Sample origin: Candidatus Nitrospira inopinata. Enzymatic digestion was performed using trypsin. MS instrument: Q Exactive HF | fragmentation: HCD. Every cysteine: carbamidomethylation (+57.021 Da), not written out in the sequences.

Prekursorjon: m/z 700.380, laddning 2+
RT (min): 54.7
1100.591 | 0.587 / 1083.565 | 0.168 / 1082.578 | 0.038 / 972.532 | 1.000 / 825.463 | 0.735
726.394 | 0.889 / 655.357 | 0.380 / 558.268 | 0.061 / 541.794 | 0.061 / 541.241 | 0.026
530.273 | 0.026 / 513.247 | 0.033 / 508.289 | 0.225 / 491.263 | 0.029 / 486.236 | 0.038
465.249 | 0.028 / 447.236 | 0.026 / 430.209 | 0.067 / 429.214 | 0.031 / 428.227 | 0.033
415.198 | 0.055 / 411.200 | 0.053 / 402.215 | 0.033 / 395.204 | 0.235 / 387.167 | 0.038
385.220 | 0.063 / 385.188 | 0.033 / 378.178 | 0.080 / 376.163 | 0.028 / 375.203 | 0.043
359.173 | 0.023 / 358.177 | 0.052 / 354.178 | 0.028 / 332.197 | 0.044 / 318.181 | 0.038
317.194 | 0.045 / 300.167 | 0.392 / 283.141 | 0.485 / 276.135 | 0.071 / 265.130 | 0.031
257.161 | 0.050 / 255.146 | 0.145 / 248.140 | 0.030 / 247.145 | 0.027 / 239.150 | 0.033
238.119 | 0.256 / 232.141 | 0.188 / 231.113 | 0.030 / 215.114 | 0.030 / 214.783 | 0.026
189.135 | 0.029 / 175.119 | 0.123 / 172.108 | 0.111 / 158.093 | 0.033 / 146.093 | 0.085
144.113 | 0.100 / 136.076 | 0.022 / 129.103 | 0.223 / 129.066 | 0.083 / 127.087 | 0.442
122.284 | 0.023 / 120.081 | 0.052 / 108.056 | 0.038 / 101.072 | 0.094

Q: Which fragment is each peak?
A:
- a2, 101.072
- imm F, 120.081
- b2, 129.066
- imm Y, 136.076
- y1-NH3, 158.093
- y1, 175.119
- y2-NH3, 215.114
- y2, 232.141
- internal-FV, 247.145
- internal-QF-CO, 248.140
- internal-QF, 276.135
- b3-NH3, 283.141
- b3, 300.167
- internal-FVA, 318.181
- internal-AFL, 332.197
- internal-QFV, 375.203
- y3-NH3, 378.178
- y3, 395.204
- b4-NH3, 411.200
- b4, 428.227
- internal-K[+43.0058]QF, 447.236
- internal-FVAF, 465.249
- y4-NH3, 491.263
- y4, 508.289
- b5-NH3, 558.268
- y5, 655.357
- y6, 726.394
- y7, 825.463
- y8, 972.532
- y9-NH3, 1083.565
- y9, 1100.591

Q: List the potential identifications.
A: GAK[+43.0058]QFVAFLYGR [probable]

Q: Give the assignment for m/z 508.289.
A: m/z 508.289 is identified as y4, representing the last 4 residues (LYGR), charge 1+.